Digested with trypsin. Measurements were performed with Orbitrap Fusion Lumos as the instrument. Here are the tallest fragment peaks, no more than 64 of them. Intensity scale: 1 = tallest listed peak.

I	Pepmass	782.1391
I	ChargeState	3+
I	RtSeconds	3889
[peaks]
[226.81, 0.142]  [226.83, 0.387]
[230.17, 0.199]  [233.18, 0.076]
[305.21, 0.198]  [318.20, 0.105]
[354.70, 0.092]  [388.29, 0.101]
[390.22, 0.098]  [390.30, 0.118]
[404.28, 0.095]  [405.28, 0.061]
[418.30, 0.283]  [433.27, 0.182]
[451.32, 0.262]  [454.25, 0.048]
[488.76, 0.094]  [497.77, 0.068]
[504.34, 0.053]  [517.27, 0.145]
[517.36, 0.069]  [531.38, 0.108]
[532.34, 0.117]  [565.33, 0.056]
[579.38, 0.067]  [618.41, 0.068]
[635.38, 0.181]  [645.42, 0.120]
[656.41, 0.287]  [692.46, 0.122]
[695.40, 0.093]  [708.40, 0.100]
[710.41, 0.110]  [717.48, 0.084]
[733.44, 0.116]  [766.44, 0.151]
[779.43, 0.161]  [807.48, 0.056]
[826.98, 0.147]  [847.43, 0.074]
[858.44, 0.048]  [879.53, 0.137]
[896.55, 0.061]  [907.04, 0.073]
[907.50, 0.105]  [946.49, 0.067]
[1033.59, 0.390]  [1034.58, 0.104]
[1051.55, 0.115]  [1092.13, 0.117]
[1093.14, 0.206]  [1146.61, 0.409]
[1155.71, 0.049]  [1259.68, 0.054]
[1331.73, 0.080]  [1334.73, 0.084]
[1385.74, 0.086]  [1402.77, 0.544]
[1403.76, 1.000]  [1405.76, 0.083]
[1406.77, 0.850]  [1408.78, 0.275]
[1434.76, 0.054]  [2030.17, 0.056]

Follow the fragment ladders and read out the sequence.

The precursor ion (m/z 782.1391, charge 3+) has a neutral mass of 2343.395 Da.

The y series goes from the C-terminus, and its starting value is water plus a proton (19.018):
y1 451.32: +432.30 = K(+304.21)
y2 579.38: +128.06 = Q
y3 692.46: +113.08 = L/I
y4 807.48: +115.02 = D
y6 1033.59: +226.11 = maybe E + P; order not shown
Last y -> MH+ (whole peptide): 1310.81 = a gap that this step does not resolve

With a proton (1.007) as the starting point, the b ladder from the N-terminus reads:
b1 433.27: +432.26 = Q with the terminal +304.21
b2 532.34: +99.07 = V
b3 695.40: +163.06 = Y
b4 766.44: +71.04 = A
b5 879.53: +113.09 = L/I

From b 879.53, y 1033.59 and the neutral mass: 432.29 = K(+304.21)

So far the sequence reads (+304.21)-QVYALK(+304.21)[gap 226.11]DLQK(+304.21), with masses in place of the unread parts. Any L could be I.

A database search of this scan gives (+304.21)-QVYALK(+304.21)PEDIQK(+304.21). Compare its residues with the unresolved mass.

PE accounts for the 226.11 gap (calc. 226.095).
Peptide mass: 2343.398 Da (calculated).

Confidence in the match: 99%
Annotated peaks: y1 (451.32) | y2 (579.38) | y3 (692.46) | y4 (807.48) | y6 (1033.59) | y7^2+ (733.44) | y10^2+ (907.04) | b1 (433.27) | b2 (532.34) | b3 (695.40) | b4 (766.44) | b5 (879.53) | b6^2+ (656.41) | b9^2+ (826.98) | a1 (405.28) | a2 (504.34) | whole tag (305.21)
Looks chimeric with: (+304.21)-ILSVSQQSLER (2+), giving b2 (531.38) | b3 (618.41) | b4 (717.48) | y7 (847.43) | y8 (946.49) | y10 (1146.61)